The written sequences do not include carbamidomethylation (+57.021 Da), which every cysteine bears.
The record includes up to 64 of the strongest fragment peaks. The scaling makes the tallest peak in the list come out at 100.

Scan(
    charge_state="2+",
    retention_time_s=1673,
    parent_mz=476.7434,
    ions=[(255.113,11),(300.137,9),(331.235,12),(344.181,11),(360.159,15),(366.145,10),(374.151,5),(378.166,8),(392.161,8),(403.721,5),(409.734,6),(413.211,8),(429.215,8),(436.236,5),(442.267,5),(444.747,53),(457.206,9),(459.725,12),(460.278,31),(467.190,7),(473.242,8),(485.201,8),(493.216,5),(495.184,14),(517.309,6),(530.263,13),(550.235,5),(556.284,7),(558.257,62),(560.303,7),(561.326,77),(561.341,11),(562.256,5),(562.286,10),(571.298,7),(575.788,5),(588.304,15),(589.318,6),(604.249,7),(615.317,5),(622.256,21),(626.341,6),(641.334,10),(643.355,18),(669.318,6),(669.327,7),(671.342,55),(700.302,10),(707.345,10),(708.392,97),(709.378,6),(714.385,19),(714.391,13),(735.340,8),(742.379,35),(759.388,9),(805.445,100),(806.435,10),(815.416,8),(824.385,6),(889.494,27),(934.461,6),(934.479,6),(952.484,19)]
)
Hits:
1. M(ox)PFTEIAK (very strong, 99%)
Elemental formula: C43H69N9O13S
Precursor mass error: -1.4 ppm
Explained intensity: 65%
Bonds covered: 6 of 7
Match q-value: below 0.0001
Measured neutral mass: 951.472 Da
Fragment ions: y3 (331.24), int(TEI) (344.18), int(FTE-H2O) (360.16), b3-H2O (374.15), int(FTE) (378.17), b3 (392.16), b4-CH4SO (429.22), y4-H2O (442.27), parent-CH4SO++ (444.75), y4 (460.28), b4 (493.22), b5-CH4SO (558.26), y5 (561.33), int(PFTEI) (588.30), b5-H2O (604.25), b5 (622.26), b6-CH4SO (671.34), a6 (707.35), y6 (708.39), b6 (735.34), b7-CH4SO (742.38), y7 (805.45), parent (952.48)

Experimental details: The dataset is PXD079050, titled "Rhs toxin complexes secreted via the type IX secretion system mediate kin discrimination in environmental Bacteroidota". In terms of species, the sample is from Chryseobacterium nematophagum. Sample conditions: material: culture supernatant (secreted proteins); time: overnight culture; extract: TCA precipitation. Digestion: trypsin. The instrument was timsTOF HT.